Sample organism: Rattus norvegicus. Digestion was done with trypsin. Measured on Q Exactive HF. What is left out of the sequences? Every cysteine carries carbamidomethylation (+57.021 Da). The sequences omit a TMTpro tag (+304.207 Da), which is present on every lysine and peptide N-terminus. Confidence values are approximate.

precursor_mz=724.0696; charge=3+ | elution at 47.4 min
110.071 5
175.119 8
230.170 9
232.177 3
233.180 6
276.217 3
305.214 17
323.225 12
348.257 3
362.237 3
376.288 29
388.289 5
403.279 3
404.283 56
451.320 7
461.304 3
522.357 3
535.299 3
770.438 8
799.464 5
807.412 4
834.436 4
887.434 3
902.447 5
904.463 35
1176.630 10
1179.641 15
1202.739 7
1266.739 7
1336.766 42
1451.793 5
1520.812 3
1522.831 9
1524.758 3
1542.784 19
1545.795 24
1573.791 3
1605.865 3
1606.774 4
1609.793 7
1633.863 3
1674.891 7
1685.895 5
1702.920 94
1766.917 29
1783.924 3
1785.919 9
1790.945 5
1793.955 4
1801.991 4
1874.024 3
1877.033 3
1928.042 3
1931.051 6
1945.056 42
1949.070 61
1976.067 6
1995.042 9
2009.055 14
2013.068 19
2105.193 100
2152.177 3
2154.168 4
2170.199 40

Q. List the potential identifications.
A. {"VPM(ox)ADKPGNTVNFR": 0.99}

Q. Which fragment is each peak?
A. 175.119 y1+; 305.214 cleaved tag; 376.288 a1+; 404.283 b1+; 535.299 y4+; 770.438 b5-CH4SO+; 807.412 y7+; 834.436 b5+; 887.434 y8-NH3+; 904.463 y8+; 1202.739 b6-CH4SO+; 1266.739 b6+; 1336.766 y9+; 1451.793 y10+; 1522.831 y11+; 1605.865 y12-CH4SO+; 1702.920 y13-CH4SO+; 1766.917 y13+; 2170.199 parent+